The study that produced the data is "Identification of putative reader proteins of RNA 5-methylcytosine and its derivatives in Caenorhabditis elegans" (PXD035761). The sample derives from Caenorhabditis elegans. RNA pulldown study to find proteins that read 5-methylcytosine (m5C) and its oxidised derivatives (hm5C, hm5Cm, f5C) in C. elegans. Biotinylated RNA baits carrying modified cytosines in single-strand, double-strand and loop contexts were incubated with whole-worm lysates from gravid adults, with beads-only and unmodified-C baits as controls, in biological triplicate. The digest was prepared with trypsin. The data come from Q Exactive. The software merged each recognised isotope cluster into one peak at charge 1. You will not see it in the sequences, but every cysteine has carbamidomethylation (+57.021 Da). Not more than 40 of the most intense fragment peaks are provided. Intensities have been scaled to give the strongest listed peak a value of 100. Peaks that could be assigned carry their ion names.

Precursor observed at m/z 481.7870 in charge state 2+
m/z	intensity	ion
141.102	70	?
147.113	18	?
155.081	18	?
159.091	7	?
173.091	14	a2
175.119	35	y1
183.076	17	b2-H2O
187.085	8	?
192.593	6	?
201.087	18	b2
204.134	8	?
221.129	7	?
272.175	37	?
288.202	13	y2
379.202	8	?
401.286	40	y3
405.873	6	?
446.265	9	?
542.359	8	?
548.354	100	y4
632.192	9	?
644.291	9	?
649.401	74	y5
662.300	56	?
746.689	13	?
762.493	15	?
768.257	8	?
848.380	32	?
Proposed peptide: EALTFIIR
How sure: firm, 99%
Alternatives: none found
PTMs: none
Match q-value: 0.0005
Source protein: Pescadillo homolog (lpd-7, Q95Y89)
Protein's organism: Caenorhabditis elegans
Observed mass: 961.559 Da
Residues the ladder does not order: E1-A2